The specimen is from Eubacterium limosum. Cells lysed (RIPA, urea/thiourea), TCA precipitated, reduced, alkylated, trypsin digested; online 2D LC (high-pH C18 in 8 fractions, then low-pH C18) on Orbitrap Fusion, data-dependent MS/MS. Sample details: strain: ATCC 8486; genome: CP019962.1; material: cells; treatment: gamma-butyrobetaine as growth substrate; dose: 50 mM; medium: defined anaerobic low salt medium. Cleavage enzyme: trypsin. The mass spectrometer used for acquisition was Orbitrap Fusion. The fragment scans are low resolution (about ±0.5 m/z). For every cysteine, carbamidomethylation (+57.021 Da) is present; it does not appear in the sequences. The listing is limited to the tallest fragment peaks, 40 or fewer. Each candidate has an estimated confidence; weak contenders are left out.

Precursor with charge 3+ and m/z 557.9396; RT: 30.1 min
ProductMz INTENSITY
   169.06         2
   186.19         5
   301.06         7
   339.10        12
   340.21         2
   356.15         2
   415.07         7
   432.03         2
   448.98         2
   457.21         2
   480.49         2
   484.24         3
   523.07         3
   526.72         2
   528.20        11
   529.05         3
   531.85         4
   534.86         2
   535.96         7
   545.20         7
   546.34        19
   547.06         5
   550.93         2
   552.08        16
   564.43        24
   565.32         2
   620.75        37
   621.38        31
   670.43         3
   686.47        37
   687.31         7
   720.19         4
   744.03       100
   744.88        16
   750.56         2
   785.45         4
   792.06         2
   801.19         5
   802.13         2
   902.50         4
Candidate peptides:
1. ANDMLGGVEDSVSHLK - 99%
Elemental formula: C69H114N20O26S | Precursor error: +2.1 ppm | Matched intensity: 63% | Backbone bonds with an ion: 7 of 15 | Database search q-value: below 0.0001 | Species: Eubacterium limosum | Residues the ladder does not order: A1-N2, G6-E9, S11-V12, S13-K16
Peak annotations:
y14 2+: 744.03
y12 2+: 620.75
y13 2+: 686.47
y11 2+: 564.43
parent-H2O 3+: 552.08
b5-NH3: 528.20
b4-NH3: 415.07
b3: 301.06
b2: 186.19
y7: 785.45
b5-NH3 iso1: 529.05
y4: 484.24
y6: 670.43
b4: 432.03
b2-NH3: 169.06